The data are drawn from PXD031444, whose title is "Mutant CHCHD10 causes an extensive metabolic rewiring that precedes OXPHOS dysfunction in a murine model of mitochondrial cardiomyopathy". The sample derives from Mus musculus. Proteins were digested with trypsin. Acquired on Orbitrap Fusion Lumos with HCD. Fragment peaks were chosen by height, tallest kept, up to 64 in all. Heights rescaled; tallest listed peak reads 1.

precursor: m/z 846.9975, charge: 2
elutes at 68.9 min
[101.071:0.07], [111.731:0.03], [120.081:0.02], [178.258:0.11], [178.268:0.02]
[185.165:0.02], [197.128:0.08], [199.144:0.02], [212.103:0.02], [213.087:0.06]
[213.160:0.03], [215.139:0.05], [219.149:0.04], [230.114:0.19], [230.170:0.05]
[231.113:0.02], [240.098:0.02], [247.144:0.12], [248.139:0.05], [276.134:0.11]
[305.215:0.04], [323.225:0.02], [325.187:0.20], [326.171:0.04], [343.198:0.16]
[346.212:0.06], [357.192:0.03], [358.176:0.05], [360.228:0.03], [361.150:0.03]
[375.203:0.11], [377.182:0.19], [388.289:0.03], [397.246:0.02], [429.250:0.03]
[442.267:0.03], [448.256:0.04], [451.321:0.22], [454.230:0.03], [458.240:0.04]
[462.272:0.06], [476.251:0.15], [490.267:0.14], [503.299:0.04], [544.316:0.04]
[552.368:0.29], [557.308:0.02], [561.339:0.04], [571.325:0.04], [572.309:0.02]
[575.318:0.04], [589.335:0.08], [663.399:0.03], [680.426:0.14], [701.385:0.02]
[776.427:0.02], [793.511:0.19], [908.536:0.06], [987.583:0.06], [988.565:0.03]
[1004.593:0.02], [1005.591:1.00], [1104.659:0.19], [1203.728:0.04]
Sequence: ITQFVVPDLQTK[TMTpro] (0.99)
Mods: a TMTpro tag on K12
Elemental formula: C72[13C]7H130N16[15N]2O22
Intensity explained: 85%
Neutral mass: 1691.980 Da
Residues whose order the peaks leave open: I1-T2
Peak assignments:
* 1005.591 = y6
* 552.368 = y2
* 451.321 = y1
* 325.187 = b3-H2O
* 1104.659 = y7
* 230.114 = internal TQ
* 377.182 = internal TQF
* 793.511 = y4
* 343.198 = b3
* 476.251 = internal TQFV
* 490.267 = b4
* 680.426 = y3
* 247.144 = internal FV
* 276.134 = internal QF
* 375.203 = internal QFV
* 589.335 = b5
* 197.128 = b2-H2O
* 101.071 = imm. Q
* 987.583 = y6-H2O
* 213.087 = internal PD
* 908.536 = y5
* 346.212 = internal FVV
* 462.272 = a4
* 215.139 = b2
* 248.139 = internal QF-CO
* 561.339 = a5
* 219.149 = internal FV-CO
* 503.299 = y6++
* 1203.728 = y8
* 326.171 = b3-NH3
* 544.316 = y7-NH3++
* 571.325 = b5-H2O
* 305.215 = whole tag
* 663.399 = y3-NH3
* 454.230 = internal PDLQ
* 988.565 = y6-NH3
* 212.103 = internal TQ-H2O
* 572.309 = b5-NH3
* 120.081 = imm. F
* 199.144 = internal VV